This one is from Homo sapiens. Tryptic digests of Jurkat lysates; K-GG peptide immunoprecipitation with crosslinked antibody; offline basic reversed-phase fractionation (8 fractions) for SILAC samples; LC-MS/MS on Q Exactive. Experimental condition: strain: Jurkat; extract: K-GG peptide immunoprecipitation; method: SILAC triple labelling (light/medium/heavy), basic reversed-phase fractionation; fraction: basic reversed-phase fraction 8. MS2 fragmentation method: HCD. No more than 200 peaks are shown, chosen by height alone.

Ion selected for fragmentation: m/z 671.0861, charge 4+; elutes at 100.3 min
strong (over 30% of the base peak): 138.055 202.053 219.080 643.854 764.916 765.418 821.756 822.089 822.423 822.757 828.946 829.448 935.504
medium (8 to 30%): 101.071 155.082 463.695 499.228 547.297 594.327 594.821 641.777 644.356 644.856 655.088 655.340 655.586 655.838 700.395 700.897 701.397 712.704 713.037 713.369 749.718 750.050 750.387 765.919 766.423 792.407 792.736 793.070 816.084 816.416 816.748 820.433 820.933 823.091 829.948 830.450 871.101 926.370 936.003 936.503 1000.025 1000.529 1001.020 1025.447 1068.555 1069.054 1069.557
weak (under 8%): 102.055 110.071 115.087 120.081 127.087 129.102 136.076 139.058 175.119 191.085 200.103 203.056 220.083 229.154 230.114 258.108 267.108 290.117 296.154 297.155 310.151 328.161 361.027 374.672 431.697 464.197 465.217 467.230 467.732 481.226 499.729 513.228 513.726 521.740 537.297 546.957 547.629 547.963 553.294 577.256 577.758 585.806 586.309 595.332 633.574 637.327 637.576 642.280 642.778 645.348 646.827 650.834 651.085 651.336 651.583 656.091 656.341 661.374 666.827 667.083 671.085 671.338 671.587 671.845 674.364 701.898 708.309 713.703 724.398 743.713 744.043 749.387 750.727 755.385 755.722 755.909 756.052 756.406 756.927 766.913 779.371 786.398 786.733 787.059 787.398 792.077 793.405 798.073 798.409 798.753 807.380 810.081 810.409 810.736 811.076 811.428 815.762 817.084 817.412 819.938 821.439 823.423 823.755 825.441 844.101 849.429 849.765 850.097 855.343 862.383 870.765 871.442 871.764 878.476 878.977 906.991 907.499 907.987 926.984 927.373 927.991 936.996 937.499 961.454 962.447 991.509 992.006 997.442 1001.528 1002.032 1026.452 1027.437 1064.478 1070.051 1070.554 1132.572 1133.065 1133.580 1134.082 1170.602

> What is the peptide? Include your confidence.
AM[Oxidation]AQQHEGGVQELVNTFFSFLRR
How sure: confident, 99%

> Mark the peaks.
mz,ion
175.119,y(1)
537.297,y(8)^2
643.854,y(10)^2
700.395,y(11)^2
764.916,y(12)^2
828.946,y(13)^2
878.476,y(14)^2
906.991,y(15)^2
935.504,y(16)^2
1000.025,y(17)^2
1068.555,y(18)^2
712.704,y(18)^3
1132.572,y(19)^2
755.385,y(19)^3
798.073,y(20)^3
821.756,y(21)^3
870.765,y(22)^3
219.080,b(2)
290.117,b(3)
926.370,b(9)
463.695,b(9)^2
1025.447,b(10)
513.228,b(10)^2
577.256,b(11)^2
641.777,b(12)^2
661.374,y(5)-NH3
1170.602,y(9)-NH3
585.806,y(9)-NH3^2
755.909,y(12)-H2O^2
819.938,y(13)-H2O^2
820.433,y(13)-NH3^2
926.984,y(16)-NH3^2
991.509,y(17)-NH3^2
155.082,b(2)-CH4SO
862.383,b(9)-CH4SO
961.454,b(10)-CH4SO
191.085,a(2)
655.088,precursor-CH4SO^4
666.827,precursor-NH3^4
671.085,precursor^4
200.103,int. AQ
230.114,int. QE-CO
258.108,int. QE
267.108,int. HE
328.161,int. AQQ
465.217,int. AQQH
101.071,Imm-Q
102.055,Imm-E
110.071,Imm-H
120.081,Imm-F
220.083,b(2)+i
464.197,b(9)^2+i
513.726,b(10)^2+i
577.758,b(11)^2+i
586.309,y(9)-NH3^2+i
642.280,b(12)^2+i
642.778,b(12)^2+2i
644.356,y(10)^2+i
644.856,y(10)^2+2i
655.340,precursor-CH4SO^4+i
655.586,precursor-CH4SO^4+2i
655.838,precursor-CH4SO^4+3i
667.083,precursor-NH3^4+i
671.338,precursor^4+i
671.587,precursor^4+2i
700.897,y(11)^2+i
701.397,y(11)^2+2i
701.898,y(11)^2+3i
713.037,y(18)^3+i
713.369,y(18)^3+2i
713.703,y(18)^3+3i
755.722,y(19)^3+i
756.052,y(19)^3+2i
756.406,y(12)-H2O^2+i
765.418,y(12)^2+i
765.919,y(12)^2+2i
766.423,y(12)^2+3i
798.409,y(20)^3+i
820.933,y(13)-NH3^2+i
821.439,y(13)-NH3^2+2i
822.089,y(21)^3+i
822.423,y(21)^3+2i
822.757,y(21)^3+3i
829.448,y(13)^2+i
829.948,y(13)^2+2i
830.450,y(13)^2+3i
871.101,y(22)^3+i
871.442,y(22)^3+2i
878.977,y(14)^2+i
907.499,y(15)^2+i
927.373,b(9)+i
936.003,y(16)^2+i
936.503,y(16)^2+2i
992.006,y(17)-NH3^2+i
1000.529,y(17)^2+i
1026.452,b(10)+i
1069.054,y(18)^2+i
1069.557,y(18)^2+2i
1070.051,y(18)^2+3i
1133.065,y(19)^2+i

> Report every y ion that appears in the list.
y1, y8, y10, y11, y12, y13, y14, y15, y16, y17, y18, y19, y20, y21 and y22.

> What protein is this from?
Nuclear migration protein nudC (NUDC, Q9Y266), residues 16 to 38.